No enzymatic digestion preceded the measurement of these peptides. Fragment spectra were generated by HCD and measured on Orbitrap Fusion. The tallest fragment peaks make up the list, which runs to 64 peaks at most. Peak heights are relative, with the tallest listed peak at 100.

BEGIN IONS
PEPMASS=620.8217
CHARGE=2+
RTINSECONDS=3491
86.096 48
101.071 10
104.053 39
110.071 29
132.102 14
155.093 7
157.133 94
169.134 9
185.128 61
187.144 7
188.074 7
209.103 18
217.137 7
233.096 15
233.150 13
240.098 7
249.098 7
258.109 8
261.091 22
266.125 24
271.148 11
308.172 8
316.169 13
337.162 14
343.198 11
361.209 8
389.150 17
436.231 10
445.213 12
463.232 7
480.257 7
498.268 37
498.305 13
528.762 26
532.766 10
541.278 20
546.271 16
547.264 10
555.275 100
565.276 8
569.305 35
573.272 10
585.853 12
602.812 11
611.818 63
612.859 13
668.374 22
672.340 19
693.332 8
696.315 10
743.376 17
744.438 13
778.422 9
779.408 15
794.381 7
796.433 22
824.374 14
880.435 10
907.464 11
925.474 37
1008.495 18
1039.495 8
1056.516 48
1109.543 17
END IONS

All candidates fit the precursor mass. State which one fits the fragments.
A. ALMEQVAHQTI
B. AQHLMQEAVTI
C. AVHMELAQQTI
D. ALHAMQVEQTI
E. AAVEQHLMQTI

(A)
Matching b and y ions: 20 for A, 6 for B, 8 for C, 10 for D and 7 for E.

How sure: 0.99
Interpreted peaks: 132.102: y1 +I, 233.150: y2 +T, 361.209: y3 +Q, 498.268: y4 +H, 569.305: y5 +A, 668.374: y6 +V, 796.433: y7 +Q, 925.474: y8 +E, 1056.516: y9 +M, 528.762: y9++, 185.128: b2 +AL, 316.169: b3 +M, 445.213: b4 +E, 573.272: b5 +Q, 672.340: b6 +V, 743.376: b7 +A, 880.435: b8 +H, 1008.495: b9 +Q, 1109.543: b10 +T, 555.275: b10++, 343.198: y3-H2O, 480.257: y4-H2O, 778.422: y7-H2O, 779.408: y7-NH3, 907.464: y8-H2O, 1039.495: y9-NH3, 546.271: b10-H2O++, 157.133: a2, 611.818: prec-H2O++, 209.103: internal AH, 233.096: internal ME-CO, 240.098: internal EQ-H2O, 258.109: internal EQ, 261.091: internal ME, 266.125: internal HQ, 308.172: internal VAH, 337.162: internal AHQ, 389.150: internal MEQ, 436.231: internal QVAH, 86.096: imm L/I, 101.071: imm Q, 104.053: imm M, 110.071: imm H